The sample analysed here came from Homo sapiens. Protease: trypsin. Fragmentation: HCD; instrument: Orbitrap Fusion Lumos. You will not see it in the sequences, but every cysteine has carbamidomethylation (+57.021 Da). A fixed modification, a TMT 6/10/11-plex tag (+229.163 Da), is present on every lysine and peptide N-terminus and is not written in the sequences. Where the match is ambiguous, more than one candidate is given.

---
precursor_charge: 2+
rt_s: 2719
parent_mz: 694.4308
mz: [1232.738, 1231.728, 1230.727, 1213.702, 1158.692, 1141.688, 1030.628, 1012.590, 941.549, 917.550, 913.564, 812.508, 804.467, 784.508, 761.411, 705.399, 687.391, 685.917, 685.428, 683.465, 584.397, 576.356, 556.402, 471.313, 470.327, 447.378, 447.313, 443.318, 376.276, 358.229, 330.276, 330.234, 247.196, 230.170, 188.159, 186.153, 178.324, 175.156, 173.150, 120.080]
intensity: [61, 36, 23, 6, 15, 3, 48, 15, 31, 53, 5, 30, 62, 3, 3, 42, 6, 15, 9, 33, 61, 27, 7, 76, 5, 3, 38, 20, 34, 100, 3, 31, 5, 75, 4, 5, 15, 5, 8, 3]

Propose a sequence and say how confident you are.
QIIVEEAK
Conf.: high, 99%

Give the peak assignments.
ion	m/z
b1	358.229
b2	471.313
tag ion	230.170
y5	804.467
b3	584.397
y6	917.550
y7	1030.628
y4	705.399
y2	447.313
y1	376.276
b4	683.465
b6	941.549
a1	330.234
b5	812.508
y3	576.356
a2	443.318
precursor-17(2+)	685.917
b7	1012.590
precursor-18(2+)	685.428
a3	556.402
y4-18	687.391
a5	784.508

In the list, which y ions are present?
y1, y2, y3, y4, y5, y6 and y7.

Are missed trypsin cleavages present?
The peptide contains none.